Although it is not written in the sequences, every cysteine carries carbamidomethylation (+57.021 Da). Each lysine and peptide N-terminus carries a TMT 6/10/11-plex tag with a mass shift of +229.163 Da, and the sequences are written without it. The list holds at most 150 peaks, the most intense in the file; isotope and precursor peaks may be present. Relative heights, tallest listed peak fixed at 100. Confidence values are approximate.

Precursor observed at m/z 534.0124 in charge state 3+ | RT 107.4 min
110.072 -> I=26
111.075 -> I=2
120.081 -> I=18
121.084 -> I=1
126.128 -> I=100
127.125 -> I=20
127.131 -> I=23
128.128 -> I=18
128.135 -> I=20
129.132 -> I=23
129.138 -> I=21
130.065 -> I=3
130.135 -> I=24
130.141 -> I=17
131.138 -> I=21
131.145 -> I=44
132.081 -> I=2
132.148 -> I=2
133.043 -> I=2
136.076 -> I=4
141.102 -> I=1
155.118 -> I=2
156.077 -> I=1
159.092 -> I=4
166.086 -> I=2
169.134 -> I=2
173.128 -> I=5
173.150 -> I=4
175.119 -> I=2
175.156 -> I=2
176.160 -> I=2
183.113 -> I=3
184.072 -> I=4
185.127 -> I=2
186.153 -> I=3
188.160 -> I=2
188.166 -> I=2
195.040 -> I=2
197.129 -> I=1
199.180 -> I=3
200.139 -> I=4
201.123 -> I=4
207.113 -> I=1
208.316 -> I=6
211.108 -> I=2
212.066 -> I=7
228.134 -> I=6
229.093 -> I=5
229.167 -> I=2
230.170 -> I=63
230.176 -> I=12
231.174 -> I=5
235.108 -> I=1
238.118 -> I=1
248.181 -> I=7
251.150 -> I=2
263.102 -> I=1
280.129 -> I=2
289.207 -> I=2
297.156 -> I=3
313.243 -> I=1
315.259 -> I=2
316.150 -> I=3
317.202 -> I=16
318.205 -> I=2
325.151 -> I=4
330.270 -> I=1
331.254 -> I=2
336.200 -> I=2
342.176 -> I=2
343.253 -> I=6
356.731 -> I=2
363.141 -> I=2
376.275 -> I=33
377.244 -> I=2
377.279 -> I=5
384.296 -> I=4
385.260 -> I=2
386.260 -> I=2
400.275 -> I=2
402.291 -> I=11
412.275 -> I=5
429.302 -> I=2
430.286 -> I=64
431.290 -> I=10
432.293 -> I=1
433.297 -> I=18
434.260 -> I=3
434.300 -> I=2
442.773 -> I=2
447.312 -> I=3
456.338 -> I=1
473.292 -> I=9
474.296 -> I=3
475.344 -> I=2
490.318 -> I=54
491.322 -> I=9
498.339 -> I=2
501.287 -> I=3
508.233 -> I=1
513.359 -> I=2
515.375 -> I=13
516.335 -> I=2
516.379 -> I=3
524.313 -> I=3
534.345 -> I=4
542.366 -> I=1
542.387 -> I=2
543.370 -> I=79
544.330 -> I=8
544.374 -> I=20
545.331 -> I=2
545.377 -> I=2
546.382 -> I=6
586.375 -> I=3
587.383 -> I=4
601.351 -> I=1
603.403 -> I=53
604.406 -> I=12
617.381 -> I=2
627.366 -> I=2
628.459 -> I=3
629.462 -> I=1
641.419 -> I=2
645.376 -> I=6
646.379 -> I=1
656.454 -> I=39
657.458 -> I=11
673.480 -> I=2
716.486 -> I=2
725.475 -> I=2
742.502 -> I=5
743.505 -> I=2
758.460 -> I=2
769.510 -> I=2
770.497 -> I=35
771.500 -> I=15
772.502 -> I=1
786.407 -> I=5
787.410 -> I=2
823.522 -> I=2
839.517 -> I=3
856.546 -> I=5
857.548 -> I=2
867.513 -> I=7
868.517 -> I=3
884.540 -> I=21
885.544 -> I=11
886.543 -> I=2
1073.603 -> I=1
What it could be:
#1 SLILNNIINK [0.99]
Modified residues: only the fixed ones; Error: +1.8 ppm; Intensity explained: 77%; Bonds covered: 9 of 9; Species: Homo sapiens
Peak assignments: 126.128 (tag reporter); 127.125 (tag reporter); 127.131 (tag reporter); 128.128 (tag reporter); 128.135 (tag reporter); 129.132 (tag reporter); 129.138 (tag reporter); 130.135 (tag reporter); 130.141 (tag reporter); 131.138 (tag reporter); 131.145 (tag reporter); 132.148 (tag reporter 13C); 200.139 (int. LN-CO); 228.134 (int. LN); 229.093 (int. NN); 230.170 (intact tag); 231.174 (intact tag 13C); 289.207 (a1); 317.202 (b1); 318.205 (b1 13C); 342.176 (int. LNN); 376.275 (y1); 377.279 (y1 13C); 402.291 (a2); 412.275 (b2-H2O); 430.286 (b2); 431.290 (b2 13C); 432.293 (b2 13C2); 473.292 (y2-NH3); 474.296 (y2-NH3 13C); 490.318 (y2); 491.322 (y2 13C); 515.375 (a3); 516.379 (a3 13C); 543.370 (b3); 544.374 (b3 13C); 545.377 (b3 13C2); 586.375 (y3-NH3); 603.403 (y3); 604.406 (y3 13C); 628.459 (a4); 629.462 (a4 13C); 656.454 (b4); 657.458 (b4 13C); 716.486 (y4); 742.502 (a5); 743.505 (a5 13C); 770.497 (b5); 771.500 (b5 13C); 772.502 (b5 13C2); 856.546 (a6); 857.548 (a6 13C); 867.513 (b6-NH3); 868.517 (b6-NH3 13C); 884.540 (b6); 885.544 (b6 13C); 886.543 (b6 13C2)

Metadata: Sample species: Homo sapiens. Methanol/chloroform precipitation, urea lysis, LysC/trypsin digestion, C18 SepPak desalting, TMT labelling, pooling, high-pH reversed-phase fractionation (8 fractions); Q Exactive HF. Digested with trypsin. Peptides were fragmented with HCD and the spectra were recorded on Q Exactive HF.